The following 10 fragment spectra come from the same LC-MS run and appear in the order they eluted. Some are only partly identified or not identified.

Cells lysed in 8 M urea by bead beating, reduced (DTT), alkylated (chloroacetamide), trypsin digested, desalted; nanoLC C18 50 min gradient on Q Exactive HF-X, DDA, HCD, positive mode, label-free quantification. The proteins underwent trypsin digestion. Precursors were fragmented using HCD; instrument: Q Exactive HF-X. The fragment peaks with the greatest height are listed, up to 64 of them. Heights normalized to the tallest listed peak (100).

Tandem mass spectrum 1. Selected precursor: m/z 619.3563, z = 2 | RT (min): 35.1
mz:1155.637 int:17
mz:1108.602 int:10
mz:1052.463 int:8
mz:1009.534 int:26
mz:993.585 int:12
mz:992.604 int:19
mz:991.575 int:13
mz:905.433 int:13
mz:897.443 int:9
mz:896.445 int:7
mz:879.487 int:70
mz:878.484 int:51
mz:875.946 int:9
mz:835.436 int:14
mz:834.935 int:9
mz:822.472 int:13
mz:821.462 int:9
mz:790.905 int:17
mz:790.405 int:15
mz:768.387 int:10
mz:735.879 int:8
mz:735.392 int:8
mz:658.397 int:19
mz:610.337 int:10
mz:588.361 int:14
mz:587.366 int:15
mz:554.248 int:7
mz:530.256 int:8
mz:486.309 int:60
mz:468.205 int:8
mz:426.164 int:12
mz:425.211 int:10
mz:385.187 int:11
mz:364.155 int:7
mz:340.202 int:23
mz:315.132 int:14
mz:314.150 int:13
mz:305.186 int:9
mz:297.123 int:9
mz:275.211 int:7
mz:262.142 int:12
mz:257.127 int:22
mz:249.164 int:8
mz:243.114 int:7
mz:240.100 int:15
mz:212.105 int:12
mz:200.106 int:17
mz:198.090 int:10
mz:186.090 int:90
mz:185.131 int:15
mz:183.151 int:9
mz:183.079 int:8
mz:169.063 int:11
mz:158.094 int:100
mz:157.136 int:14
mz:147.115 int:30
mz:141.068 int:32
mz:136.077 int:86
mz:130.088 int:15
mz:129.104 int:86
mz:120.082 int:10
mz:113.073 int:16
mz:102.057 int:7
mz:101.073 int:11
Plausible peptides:
1. KVLQTLEYDK picked at isotope +1, probability 98%
Formula: C56H93N13O18
Monoisotopic mass: 1235.6762 Da
Share of listed intensity explained: 27%
Cleavages seen: 8 of 9
Explained peaks:
Y immonium 136.077
y1-H2O 129.104
y1 147.115
y8 1009.534
y1-NH3 130.088
y2 262.142
Q immonium 101.073
y3 425.211
parent-NH3(2+) 610.337
y9 1108.602
y6 768.387
y7+i 897.443
y4 554.248
y7 896.445
E immonium 102.057

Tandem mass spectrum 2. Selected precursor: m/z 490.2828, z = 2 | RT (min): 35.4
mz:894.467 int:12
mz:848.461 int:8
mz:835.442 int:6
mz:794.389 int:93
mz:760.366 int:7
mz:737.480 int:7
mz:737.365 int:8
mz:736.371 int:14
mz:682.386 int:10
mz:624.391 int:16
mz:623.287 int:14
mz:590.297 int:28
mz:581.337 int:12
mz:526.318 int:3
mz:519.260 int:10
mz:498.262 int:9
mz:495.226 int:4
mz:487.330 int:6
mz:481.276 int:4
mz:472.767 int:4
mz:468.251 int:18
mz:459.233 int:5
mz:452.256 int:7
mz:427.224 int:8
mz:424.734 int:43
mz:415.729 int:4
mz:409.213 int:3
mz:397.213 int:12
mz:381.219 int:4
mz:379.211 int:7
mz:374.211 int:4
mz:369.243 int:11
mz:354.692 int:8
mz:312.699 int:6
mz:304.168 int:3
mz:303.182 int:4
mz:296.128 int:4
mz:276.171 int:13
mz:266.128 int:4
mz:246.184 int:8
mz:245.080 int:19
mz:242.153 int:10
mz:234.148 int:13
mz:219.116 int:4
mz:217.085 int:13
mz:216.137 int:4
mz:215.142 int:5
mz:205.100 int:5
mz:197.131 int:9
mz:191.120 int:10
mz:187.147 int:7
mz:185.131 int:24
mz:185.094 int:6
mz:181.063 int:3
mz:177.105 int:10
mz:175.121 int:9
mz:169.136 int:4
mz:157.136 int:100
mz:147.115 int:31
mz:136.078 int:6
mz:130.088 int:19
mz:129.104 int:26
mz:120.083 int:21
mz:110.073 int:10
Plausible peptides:
1. LTT[-18.0106]TIAYSK, probability 80%
2. LT[-18.0106]TTIAYSK, probability 10%
3. anything else, probability 10%
Explained peaks (best match):
y8-H2O(2+) 424.734
y1 147.115
y1-H2O 129.104
y1-NH3 130.088
y4 468.251
y2 234.148
y3 397.213
y5 581.337
y6 682.386
b2-H2O 197.131
y8-H2O 848.461
a2 187.147
Y immonium 136.078
b2 215.142
y2-H2O 216.137
y7-H2O(2+) 374.211
parent-H2O(2+) 481.276
b4-H2O 381.219

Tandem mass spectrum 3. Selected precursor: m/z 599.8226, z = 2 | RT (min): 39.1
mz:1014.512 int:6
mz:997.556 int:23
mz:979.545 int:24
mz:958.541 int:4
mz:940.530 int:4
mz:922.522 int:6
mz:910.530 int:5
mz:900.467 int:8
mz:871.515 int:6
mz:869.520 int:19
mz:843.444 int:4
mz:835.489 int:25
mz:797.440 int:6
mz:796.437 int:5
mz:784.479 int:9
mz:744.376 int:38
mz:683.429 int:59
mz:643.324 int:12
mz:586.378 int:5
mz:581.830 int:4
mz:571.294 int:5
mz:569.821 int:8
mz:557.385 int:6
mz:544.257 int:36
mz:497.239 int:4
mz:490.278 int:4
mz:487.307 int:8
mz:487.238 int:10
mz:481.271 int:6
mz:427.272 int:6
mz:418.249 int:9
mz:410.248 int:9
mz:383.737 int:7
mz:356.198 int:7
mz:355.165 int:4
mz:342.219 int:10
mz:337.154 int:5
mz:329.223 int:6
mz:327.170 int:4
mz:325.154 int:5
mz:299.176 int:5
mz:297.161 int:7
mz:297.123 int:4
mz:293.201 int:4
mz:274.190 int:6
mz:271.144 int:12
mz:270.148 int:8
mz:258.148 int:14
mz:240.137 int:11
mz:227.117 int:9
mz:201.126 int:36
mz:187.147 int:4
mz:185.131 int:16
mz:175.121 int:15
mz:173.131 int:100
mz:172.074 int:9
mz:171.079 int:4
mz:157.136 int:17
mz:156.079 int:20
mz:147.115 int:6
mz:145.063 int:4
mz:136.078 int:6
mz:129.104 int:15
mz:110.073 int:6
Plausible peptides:
1. LANGVTVGPYAH, probability 99%
Formula: C54H83N15O16
Monoisotopic mass: 1197.6142 Da
Precursor mass error: +13.7 ppm
Share of listed intensity explained: 31%
Cleavages seen: 9 of 11
Explained peaks:
y7 744.376
y5 544.257
y1 156.079
a2 157.136
b2 185.131
GVT internal 258.148
NGV internal 271.144
y6 643.324
GVT-H2O internal 240.137
y4 487.238
y2 227.117
y9 900.467
b4 356.198
y10 1014.512
Y immonium 136.078
H immonium 110.073
b3 299.176
y8 843.444

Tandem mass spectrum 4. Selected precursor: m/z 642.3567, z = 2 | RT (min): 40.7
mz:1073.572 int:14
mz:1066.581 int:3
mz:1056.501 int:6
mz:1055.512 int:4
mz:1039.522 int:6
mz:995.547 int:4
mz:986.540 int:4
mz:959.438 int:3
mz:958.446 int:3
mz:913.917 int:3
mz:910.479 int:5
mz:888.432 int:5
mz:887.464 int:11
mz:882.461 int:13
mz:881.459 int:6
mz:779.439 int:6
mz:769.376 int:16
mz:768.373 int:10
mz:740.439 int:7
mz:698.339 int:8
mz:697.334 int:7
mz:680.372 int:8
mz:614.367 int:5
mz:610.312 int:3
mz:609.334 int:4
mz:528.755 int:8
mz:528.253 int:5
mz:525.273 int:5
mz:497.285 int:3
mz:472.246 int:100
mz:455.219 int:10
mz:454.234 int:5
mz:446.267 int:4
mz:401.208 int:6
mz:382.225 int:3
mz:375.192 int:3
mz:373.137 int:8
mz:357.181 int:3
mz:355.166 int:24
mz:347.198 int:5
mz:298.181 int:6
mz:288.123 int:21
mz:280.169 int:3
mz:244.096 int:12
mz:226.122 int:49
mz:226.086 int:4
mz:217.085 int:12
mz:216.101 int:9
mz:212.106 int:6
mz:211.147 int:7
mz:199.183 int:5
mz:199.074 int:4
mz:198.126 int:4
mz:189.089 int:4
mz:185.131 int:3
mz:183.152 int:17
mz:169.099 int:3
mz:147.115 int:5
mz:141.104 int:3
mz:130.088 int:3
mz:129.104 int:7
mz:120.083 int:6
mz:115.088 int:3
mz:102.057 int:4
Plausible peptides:
1. PISVGTDAPASIR, probability 65%
2. anything else, probability 35%
Explained peaks:
a2 183.152
y11 1073.572
y9 887.464
b2 211.147
b3 298.181
y6 614.367
y10 986.540
b3-H2O 280.169

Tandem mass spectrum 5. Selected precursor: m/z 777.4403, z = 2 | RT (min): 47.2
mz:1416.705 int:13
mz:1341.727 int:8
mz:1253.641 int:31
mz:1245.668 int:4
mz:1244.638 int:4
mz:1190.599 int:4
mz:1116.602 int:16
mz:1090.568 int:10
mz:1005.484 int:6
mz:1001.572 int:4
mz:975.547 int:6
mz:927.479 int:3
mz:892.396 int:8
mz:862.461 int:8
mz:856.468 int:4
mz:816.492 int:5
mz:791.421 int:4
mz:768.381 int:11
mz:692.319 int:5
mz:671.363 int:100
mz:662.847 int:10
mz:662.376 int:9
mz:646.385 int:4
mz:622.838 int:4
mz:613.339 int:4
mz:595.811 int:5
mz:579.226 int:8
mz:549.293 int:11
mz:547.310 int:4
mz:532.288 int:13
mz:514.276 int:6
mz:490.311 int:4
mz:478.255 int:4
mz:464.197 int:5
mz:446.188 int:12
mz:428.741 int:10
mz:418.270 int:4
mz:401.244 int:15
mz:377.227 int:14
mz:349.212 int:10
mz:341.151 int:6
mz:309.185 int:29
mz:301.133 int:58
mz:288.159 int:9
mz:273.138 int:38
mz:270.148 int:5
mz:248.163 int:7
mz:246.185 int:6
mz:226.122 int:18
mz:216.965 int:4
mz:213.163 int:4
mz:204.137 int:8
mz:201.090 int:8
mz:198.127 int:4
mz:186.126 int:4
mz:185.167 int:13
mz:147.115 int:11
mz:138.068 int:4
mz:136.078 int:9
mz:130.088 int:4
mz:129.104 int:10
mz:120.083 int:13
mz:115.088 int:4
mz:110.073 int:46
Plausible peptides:
1. IVPQN[+0.9840]NAGLVETLGK, probability 90%
2. IVPQNN[+0.9840]AGLVETLGK, probability 10%
Formula: C68H116N18O23
Monoisotopic mass: 1552.8461 Da
Precursor mass error: +12.8 ppm
Share of listed intensity explained: 32%
Cleavages seen: 10 of 14
Explained peaks (best match):
y13(2+) 671.363
y11 1116.602
y4-NH3 401.244
a2 185.167
y1 147.115
y13-NH3(2+) 662.847
y1-H2O 129.104
y13 1341.727
y2 204.137
PQN[+0.9840] internal 341.151
y8 816.492
b2 213.163
y2-H2O 186.126
y1-NH3 130.088
y6 646.385
y12(2+) 622.838
y10 1001.572
y4 418.270
y5 547.310

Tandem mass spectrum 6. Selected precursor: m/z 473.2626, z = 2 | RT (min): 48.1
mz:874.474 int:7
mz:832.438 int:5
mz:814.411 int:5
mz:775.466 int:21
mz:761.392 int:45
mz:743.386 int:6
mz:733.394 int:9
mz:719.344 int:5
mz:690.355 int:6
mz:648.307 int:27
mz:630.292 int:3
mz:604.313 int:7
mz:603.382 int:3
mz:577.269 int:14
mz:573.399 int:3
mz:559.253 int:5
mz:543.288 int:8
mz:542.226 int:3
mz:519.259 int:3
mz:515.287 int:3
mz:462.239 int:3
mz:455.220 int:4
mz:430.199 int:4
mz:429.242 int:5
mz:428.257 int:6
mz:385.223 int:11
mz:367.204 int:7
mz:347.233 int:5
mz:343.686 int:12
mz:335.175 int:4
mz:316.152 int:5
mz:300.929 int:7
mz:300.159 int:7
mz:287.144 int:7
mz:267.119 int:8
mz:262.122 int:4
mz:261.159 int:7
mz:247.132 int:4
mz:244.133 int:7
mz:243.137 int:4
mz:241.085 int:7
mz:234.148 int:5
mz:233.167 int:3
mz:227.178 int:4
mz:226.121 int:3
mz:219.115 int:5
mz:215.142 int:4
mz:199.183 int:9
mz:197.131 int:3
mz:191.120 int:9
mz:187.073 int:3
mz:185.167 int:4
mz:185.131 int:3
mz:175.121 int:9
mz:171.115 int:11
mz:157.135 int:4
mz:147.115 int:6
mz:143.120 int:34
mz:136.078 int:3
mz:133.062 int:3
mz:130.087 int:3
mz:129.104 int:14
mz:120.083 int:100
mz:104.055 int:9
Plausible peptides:
1. ALN[+0.9840]ANNSIK, probability 60%
2. anything else, probability 40%
Explained peaks:
y7 761.392
y1-H2O 129.104
b3 300.159
y8 874.474
y1 147.115
y3 347.233
a2 157.135
b2 185.131
y1-NH3 130.087

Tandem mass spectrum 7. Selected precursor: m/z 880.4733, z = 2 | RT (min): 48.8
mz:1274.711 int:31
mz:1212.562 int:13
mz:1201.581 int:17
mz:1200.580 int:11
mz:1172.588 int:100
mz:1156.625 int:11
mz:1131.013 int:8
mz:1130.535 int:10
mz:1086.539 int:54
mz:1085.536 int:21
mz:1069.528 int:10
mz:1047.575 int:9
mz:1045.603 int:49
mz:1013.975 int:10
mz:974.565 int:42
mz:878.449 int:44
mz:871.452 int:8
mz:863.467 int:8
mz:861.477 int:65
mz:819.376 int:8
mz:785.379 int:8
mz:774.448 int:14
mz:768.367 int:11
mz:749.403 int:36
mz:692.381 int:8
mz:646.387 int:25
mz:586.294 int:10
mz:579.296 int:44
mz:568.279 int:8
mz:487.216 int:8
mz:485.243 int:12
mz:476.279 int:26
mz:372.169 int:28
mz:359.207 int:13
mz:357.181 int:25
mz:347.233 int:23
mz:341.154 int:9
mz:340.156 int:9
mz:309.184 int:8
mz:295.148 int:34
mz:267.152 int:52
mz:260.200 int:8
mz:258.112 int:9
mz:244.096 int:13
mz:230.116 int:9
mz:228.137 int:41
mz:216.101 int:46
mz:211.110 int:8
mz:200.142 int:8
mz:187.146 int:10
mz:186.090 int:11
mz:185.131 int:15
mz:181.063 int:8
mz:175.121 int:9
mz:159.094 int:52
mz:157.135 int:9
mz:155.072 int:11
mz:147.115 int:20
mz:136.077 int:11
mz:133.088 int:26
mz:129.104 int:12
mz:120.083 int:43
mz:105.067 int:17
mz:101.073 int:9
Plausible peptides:
1. LNEQTQALSQGIESLK picked at isotope +1, probability 99%
Formula: C74H127N21O28
Monoisotopic mass: 1757.9159 Da
Share of listed intensity explained: 35%
Cleavages seen: 13 of 15
Explained peaks:
y8 861.477
y10 1045.603
y9 974.565
b2 228.137
y12 1274.711
y4 476.279
y6 646.387
b3 357.181
y3 347.233
y1 147.115
y7 774.448
y1-H2O 129.104
b4 485.243
b7-NH3 768.367
y11-NH3 1156.625
b5 586.294
b3-NH3 340.156
Q immonium 101.073
y2 260.200
a2 200.142
b5-H2O 568.279
b2-NH3 211.110

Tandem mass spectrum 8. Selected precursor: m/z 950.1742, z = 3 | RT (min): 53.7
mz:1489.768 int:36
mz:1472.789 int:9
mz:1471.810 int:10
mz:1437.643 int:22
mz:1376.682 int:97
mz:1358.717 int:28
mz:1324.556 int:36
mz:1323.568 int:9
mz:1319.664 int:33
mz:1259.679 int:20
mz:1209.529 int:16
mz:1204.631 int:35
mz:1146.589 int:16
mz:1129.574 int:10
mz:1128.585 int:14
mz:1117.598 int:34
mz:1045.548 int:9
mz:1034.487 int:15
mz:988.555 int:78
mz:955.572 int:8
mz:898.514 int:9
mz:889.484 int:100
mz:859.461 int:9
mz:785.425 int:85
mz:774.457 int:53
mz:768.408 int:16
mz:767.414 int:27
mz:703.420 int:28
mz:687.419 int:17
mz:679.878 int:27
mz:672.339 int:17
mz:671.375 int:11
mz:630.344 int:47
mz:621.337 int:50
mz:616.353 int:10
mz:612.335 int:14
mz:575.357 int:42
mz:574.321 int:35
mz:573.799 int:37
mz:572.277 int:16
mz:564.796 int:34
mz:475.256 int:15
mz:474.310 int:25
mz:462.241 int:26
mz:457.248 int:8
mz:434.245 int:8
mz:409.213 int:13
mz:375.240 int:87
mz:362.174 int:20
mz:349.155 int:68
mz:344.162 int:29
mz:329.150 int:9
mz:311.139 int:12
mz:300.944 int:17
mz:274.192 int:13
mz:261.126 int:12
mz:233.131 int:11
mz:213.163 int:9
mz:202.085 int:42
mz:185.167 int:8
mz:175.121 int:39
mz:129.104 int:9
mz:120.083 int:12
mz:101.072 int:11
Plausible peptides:
1. EAQTNKIPYTLVLGDSEVDAQTVTVR picked at isotope +1, probability 99%
Formula: C123H203N33O44
Monoisotopic mass: 2846.4662 Da
Share of listed intensity explained: 72%
Cleavages seen: 20 of 25
Explained peaks:
y8 889.484
y13 1376.682
y3 375.240
b7 785.425
y9 988.555
y7 774.457
b11-H2O(2+) 621.337
b11(2+) 630.344
y5 575.357
y1 175.121
b10(2+) 573.799
y14 1489.768
y11 1204.631
y10 1117.598
b10-H2O(2+) 564.796
y12 1319.664
QTN internal 344.162
y6 703.420
b7-H2O 767.414
b12(2+) 679.878
y4 474.310
b11 1259.679
PYT internal 362.174
b6 672.339
PYTLVL internal 687.419
b10 1146.589
b10-H2O 1128.585
y2 274.192
b3-H2O 311.139
PY internal 261.126
Q immonium 101.072
PY-CO internal 233.131
b10-NH3 1129.574
b3 329.150
LV internal 213.163
b9 1045.548
LV-CO internal 185.167

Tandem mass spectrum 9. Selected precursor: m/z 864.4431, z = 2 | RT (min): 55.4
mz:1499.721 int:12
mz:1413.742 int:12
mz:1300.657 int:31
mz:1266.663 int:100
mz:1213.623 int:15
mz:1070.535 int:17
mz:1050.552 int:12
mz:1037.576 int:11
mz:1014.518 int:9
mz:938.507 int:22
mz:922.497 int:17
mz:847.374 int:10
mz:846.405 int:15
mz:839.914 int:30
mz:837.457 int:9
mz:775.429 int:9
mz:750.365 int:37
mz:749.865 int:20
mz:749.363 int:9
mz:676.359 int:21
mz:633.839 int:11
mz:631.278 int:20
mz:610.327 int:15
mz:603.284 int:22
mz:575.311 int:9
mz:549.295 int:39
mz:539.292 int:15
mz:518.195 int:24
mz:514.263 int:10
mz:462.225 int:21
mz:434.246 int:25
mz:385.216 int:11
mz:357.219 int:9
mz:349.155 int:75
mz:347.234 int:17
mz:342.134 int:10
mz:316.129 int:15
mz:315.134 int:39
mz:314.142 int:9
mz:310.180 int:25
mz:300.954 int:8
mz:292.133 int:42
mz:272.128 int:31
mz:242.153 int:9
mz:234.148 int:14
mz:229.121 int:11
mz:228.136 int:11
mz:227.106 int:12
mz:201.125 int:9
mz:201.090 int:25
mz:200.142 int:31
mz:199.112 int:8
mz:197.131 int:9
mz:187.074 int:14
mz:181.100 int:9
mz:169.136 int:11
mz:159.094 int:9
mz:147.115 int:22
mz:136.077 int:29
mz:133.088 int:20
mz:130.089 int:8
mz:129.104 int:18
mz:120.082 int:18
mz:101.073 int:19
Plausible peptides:
1. N[+0.9840]AQLSYQFVTLGEEK, probability 98%
Formula: C77H118N18O27
Monoisotopic mass: 1726.8414 Da
Precursor mass error: +17.5 ppm
Share of listed intensity explained: 34%
Cleavages seen: 11 of 14
Explained peaks:
b11 1266.663
b3 315.134
y11 1300.657
Y immonium 136.077
y1 147.115
y4 462.225
y6 676.359
Q immonium 101.073
F immonium 120.082
y1-H2O 129.104
y8 922.497
y10 1213.623
b2 187.074
y9 1050.552
y12 1413.742
y5 575.311
y7 775.429
y1-NH3 130.089

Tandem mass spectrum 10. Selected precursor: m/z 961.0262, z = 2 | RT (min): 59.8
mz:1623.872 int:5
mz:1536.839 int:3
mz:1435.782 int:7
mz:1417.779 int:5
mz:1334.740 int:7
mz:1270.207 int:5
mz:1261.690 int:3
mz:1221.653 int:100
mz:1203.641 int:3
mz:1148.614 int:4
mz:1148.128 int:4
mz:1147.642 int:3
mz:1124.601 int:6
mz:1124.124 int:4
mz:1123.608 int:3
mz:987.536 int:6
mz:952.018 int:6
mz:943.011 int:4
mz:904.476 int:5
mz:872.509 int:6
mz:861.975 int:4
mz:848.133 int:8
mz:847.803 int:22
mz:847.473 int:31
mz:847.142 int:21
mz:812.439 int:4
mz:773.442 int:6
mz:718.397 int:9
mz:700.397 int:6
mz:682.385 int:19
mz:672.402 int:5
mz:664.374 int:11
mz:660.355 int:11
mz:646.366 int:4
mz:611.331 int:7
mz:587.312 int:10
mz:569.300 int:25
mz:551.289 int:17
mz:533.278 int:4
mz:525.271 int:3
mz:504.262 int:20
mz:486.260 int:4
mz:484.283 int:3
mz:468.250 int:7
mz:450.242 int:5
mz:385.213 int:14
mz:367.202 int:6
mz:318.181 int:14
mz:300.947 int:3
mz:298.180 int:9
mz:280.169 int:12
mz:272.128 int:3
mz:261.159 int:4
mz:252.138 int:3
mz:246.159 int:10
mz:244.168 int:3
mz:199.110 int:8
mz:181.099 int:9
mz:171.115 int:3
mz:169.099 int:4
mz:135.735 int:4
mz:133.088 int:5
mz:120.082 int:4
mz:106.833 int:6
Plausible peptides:
1. PTVSTTIPHDVLGVWGGGK, probability 99%
Formula: C87H137N23O26
Monoisotopic mass: 1920.0105 Da
Precursor mass error: +14.2 ppm
Share of listed intensity explained: 66%
Cleavages seen: 14 of 18
Explained peaks:
y12 1221.653
b6-H2O 569.300
y5 504.262
b7-H2O 682.385
b4 385.213
y4 318.181
b3-H2O 280.169
y7 660.355
b6 587.312
y14(2+) 718.397
b3 298.180
b2-H2O 181.099
b2 199.110
y14 1435.782
y12(2+) 611.331
y13 1334.740
b5-H2O 468.250
y10 987.536
y11 1124.601
b7 700.397
b4-H2O 367.202
y9 872.509
parent-H2O(2+) 952.018
y8 773.442
b14 1417.779
y16 1623.872
a7 672.402
b11 1148.614
y3 261.159
y16(2+) 812.439
b5 486.260
y17(2+) 861.975
y15 1536.839
y12-H2O 1203.641
b12 1261.690
a2 171.115
b10(2+) 525.271